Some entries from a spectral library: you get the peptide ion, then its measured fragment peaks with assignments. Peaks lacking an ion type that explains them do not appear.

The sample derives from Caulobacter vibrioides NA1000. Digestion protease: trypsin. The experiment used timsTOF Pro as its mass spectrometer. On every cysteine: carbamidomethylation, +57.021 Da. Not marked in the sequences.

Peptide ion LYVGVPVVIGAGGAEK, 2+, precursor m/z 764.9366
249.155|477 = a2
270.179|687 = int(VIG)
277.153|808 = b2
348.229|247 = a3
369.249|307 = int(VVIG)
376.219|651 = b3
404.213|412 = y4
433.246|2044 = b4
461.231|376 = y5
504.317|2749 = a5
532.313|4716 = b5
589.298|1378 = y7
626.865|461 = y14(2+)
702.380|1649 = y8
801.447|469 = y9
997.570|9999 = y11
997.597|727 = b10
1096.645|396 = y12
Conf.: 99%

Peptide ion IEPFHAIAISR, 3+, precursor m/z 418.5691
256.164|482 = int(AIA)
262.147|1134 = y2
358.206|926 = y3-NH3
375.230|1049 = y3
384.227|2561 = y7(2+)
428.262|520 = y4-H2O
446.270|3252 = y4
506.282|605 = y9(2+)
540.293|558 = b10(2+)
559.356|9999 = y5
630.392|7553 = y6
695.343|539 = b6
767.447|3430 = y7
Conf.: 99%

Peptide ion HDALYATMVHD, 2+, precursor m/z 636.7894
253.093|1683 = b2
271.104|4035 = y2
370.165|510 = y3
437.209|442 = b4
501.209|723 = y4
570.270|1615 = b10(2+)
600.272|457 = b5
628.287|1036 = precursor-NH3(2+)
673.294|533 = y6
754.351|457 = b7-H2O
836.351|624 = y7
875.405|434 = a8
903.412|838 = b8
1002.465|959 = b9
1020.471|449 = y9
1272.565|9999 = precursor
Conf.: 99%